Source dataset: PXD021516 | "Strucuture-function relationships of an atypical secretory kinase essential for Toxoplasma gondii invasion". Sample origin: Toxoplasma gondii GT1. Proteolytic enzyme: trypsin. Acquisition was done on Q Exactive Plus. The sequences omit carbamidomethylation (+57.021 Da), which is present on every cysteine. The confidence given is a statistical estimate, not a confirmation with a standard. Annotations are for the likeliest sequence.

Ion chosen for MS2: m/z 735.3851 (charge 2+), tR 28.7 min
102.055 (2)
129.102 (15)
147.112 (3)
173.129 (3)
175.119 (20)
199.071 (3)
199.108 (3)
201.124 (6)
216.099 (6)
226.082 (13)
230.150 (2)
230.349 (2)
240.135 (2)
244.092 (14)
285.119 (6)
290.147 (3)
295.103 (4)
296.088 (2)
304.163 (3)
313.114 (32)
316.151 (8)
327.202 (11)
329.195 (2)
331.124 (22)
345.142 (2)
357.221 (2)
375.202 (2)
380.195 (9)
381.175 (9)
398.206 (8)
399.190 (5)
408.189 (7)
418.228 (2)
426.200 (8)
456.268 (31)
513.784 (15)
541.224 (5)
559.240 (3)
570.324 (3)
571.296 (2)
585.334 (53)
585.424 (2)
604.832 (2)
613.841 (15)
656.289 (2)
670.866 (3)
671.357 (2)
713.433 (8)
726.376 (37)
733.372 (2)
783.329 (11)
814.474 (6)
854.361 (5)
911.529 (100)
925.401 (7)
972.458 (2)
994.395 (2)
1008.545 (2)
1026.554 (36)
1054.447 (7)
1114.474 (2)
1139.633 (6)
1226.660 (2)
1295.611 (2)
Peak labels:
175.12,y1 +R
304.16,y2 +E
375.20,y3 +A
585.33,y5 +PL
713.43,y6 +K
357.22,y6++
814.47,y7 +T
911.53,y8 +P
456.27,y8++
1026.55,y9 +D
513.78,y9++
1139.63,y10 +I
570.32,y10++
1226.66,y11 +S
613.84,y11++
670.87,y12++ +N
244.09,b2 +EN
331.12,b3 +S
559.24,b5 +ID
656.29,b6 +P
1008.55,y9-H2O
604.83,y11-H2O++
226.08,b2-H2O
313.11,b3-H2O
426.20,b4-H2O
541.22,b5-H2O
102.06,a1
216.10,a2
726.38,parent-H2O++
173.13,int. SI-CO
199.11,int. PT
201.12,int. SI
230.15,int. TK
316.15,int. SID
327.20,int. PTK
Sequence: ENSIDPTKPLAER, 0.99
Mods: none
Formula: C62H104N18O23
Monoisotopic mass: 1468.7522 Da
Explained intensity: 79%
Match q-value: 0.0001